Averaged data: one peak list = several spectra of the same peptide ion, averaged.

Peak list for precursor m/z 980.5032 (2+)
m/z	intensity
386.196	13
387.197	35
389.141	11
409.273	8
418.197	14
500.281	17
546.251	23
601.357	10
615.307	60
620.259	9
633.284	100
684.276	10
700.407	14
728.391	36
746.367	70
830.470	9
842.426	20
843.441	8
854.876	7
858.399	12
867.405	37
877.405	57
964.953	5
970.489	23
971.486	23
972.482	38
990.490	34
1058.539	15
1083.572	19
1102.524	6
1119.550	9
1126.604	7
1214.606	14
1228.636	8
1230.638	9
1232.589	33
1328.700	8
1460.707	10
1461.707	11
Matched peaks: 418.197 y3, 546.251 y4, 633.284 y5, 746.367 y6, 877.405 y7, 990.490 y8, 1232.589 y10, 1460.707 y12, 867.405 y14++, 387.197 b3, 500.281 b4, 615.307 b5, 728.391 b6, 842.426 b7, 970.489 b8, 1083.572 b9, 1214.606 b10, 972.482 y8-H2O, 858.399 y14-H2O++, 971.486 precursor-H2O++, 389.141 internal C(cam)LD, 843.441 b7 isotope, 1461.707 y12 isotope
What it could be:
1. IIC(cam)LDINQLMLSQENR [near certain, 99%]
Chemical formula: C82H142N24O27S2
Monoisotopic mass: 1958.9918 Da
Matched intensity: 83%
Cleavages seen: 12 of 15
Stretches of unproven order: E14-R16

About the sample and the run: Taxon: Zea mays. Spectra were acquired by CID fragmentation.